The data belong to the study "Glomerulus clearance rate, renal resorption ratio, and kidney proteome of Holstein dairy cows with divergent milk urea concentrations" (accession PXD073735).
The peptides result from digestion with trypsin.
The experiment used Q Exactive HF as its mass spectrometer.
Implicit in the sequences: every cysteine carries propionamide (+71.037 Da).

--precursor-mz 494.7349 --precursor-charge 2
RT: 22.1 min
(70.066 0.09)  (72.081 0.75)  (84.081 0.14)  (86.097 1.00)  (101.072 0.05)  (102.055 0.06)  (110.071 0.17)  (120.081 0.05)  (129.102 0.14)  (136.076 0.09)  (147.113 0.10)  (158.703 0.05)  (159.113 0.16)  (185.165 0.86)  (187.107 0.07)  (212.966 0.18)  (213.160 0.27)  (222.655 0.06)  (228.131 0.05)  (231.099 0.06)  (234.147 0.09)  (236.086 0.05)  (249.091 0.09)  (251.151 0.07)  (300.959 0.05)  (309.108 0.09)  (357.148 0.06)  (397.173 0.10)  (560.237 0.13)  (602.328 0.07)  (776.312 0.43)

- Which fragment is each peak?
  72.08 imm. V, 84.08 imm. K-NH3, 86.10 imm. L/I, 102.06 imm. E, 129.10 y1-H2O, 136.08 imm. Y, 147.11 y1, 159.11 int. VS-CO, 185.17 a2, 187.11 int. VS, 213.16 b2, 234.15 y2, 397.17 y3, 560.24 y4, 776.31 y6

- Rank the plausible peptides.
  - LVSEYM(+31.99)SK (90%)

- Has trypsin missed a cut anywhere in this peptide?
  None present.